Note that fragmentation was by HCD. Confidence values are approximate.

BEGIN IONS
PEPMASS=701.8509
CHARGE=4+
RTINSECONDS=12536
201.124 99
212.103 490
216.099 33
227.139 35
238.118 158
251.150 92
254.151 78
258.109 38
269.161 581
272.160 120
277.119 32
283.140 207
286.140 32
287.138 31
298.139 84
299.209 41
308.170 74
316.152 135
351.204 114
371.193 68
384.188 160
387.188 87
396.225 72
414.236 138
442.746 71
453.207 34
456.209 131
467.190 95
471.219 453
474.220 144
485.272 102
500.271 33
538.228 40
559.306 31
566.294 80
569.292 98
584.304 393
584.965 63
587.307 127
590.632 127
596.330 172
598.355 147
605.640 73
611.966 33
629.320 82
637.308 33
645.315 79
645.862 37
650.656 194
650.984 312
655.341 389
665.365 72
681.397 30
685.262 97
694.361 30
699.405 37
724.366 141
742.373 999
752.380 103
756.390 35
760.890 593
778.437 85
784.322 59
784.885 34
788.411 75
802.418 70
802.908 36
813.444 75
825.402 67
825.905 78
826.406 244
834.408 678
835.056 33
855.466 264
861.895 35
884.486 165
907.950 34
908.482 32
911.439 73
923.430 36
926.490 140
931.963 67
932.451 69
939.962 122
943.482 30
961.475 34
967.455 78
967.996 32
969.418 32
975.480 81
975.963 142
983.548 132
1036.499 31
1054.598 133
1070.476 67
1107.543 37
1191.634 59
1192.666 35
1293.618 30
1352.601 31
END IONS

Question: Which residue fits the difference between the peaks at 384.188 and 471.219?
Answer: It works out to 87.031, which fits serine (S) (residue mass 87.032).

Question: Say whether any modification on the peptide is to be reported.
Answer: Yes, oxidation on M16.

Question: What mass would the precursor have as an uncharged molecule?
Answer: Evaluating 4 × (m/z − 1.00728) gives 2803.374 Da.

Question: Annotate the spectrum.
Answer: y2 = 269.161, y3 = 384.188, y4 = 471.219, y5 = 584.304, y6 = 655.341, y7 = 742.373, y8 = 855.466, y9 = 926.490, y11 2+ = 569.292, b3 = 299.209, b4 = 414.236, b5 = 485.272, b6 = 598.355, b7 = 699.405, b8 = 813.444, b9 = 884.486, b9 2+ = 442.746, b10 = 983.548, b11 = 1054.598, b12 2+ = 596.330, b13 2+ = 645.862, b15 2+ = 760.890, b16 2+ = 834.408, b18 2+ = 939.962, b19 2+ = 975.480, b19 3+ = 650.656, y2-H2O = 251.150, y4-H2O = 453.207, y5-H2O = 566.294, y7-H2O = 724.366, y9-H2O = 908.482, b4-H2O = 396.225, b7-H2O = 681.397, b15-NH3 2+ = 752.380, b16-H2O 2+ = 825.402, internal LS = 201.124, internal PN = 212.103, internal TN = 216.099, internal ALS-H2O = 254.151, internal ADA = 258.109, internal ALS = 272.160, internal PNA = 283.140, internal VAD = 286.140, internal TNA = 287.138, internal LSD-H2O = 298.139, internal VAH = 308.170, internal LSD = 316.152, internal ADAL = 371.193, internal ALSD = 387.188, internal HVDD = 467.190, b19 3+ isotope = 650.984, b16-H2O 2+ isotope = 825.905

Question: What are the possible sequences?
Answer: KVADALTNAVAHVDDM(+15.99)PNALSALSDLH
Estimated confidence: high, 99%
Not ruled out: none

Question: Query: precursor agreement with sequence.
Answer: We calculate m/z 701.8525, so the error is -2.3 ppm.